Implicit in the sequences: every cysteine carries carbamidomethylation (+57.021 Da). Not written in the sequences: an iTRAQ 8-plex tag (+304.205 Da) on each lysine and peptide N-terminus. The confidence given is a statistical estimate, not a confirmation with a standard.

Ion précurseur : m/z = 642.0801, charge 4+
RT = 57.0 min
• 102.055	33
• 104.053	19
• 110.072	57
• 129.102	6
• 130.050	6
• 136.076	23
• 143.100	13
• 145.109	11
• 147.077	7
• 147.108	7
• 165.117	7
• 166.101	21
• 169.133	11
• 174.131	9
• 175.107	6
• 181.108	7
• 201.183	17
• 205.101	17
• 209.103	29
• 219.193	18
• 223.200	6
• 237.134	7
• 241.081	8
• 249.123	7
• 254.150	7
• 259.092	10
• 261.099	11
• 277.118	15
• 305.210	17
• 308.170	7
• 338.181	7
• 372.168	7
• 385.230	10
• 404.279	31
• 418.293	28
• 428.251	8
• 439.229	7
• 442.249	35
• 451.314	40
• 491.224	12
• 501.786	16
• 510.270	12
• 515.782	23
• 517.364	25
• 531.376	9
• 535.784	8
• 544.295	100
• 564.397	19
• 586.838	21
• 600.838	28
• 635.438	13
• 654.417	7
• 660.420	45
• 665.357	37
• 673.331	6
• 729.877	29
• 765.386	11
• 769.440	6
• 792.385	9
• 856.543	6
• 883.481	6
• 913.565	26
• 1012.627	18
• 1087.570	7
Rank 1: VIHDNFGIEEALMTTVHAYT
Posterior probability: 0.99
Chemical formula: C108[13C]7H177N28[15N]O35S | Theoretical neutral mass: 2564.2888 Da | Precursor error: +1.0 ppm | Bonds covered: 13 of 19 | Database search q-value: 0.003 | Precursor neutral mass: 2564.291 Da | Stretches of unproven order: L12-M13, T14-V16, H17-T20
Interpreted peaks:
• 102.055	33 "y1-H2O"
• 104.053	19 "immonium M"
• 110.072	57 "immonium H"
• 129.102	6 "n/a"
• 130.050	6 "n/a"
• 136.076	23 "immonium Y"
• 143.100	13 "n/a"
• 145.109	11 "n/a"
• 147.077	7 "n/a"
• 147.108	7 "n/a"
• 165.117	7 "n/a"
• 166.101	21 "n/a"
• 169.133	11 "n/a"
• 174.131	9 "n/a"
• 175.107	6 "n/a"
• 181.108	7 "internal-HA-CO"
• 201.183	17 "n/a"
• 205.101	17 "n/a"
• 209.103	29 "internal-HA"
• 219.193	18 "n/a"
• 223.200	6 "n/a"
• 237.134	7 "internal-VH"
• 241.081	8 "internal-EE-H2O"
• 249.123	7 "n/a"
• 254.150	7 "n/a"
• 259.092	10 "internal-EE"
• 261.099	11 "n/a"
• 277.118	15 "n/a"
• 305.210	17 "tag ion"
• 308.170	7 "internal-VHA"
• 338.181	7 "internal-TVH"
• 372.168	7 "internal-HAY"
• 385.230	10 "b4 2+"
• 404.279	31 "b1"
• 418.293	28 "n/a"
• 428.251	8 "n/a"
• 439.229	7 "internal-TTVH"
• 442.249	35 "b5 2+"
• 451.314	40 "n/a"
• 491.224	12 "y4"
• 501.786	16 "n/a"
• 510.270	12 "n/a"
• 515.782	23 "b6 2+"
• 517.364	25 "b2"
• 531.376	9 "n/a"
• 535.784	8 "b7-NH3 2+"
• 544.295	100 "b7 2+"
• 564.397	19 "n/a"
• 586.838	21 "n/a"
• 600.838	28 "b8 2+"
• 635.438	13 "n/a"
• 654.417	7 "b3"
• 660.420	45 "n/a"
• 665.357	37 "b9 2+"
• 673.331	6 "y6-H2O"
• 729.877	29 "b10 2+"
• 765.386	11 "b11 2+"
• 769.440	6 "b4"
• 792.385	9 "y7"
• 856.543	6 "n/a"
• 883.481	6 "b5"
• 913.565	26 "n/a"
• 1012.627	18 "n/a"
• 1087.570	7 "b7"

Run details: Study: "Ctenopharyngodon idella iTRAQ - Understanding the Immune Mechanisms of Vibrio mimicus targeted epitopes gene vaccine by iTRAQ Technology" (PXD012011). Species: Ctenopharyngodon idella. Peptides were produced with trypsin as the protease. Data were collected on Q Exactive.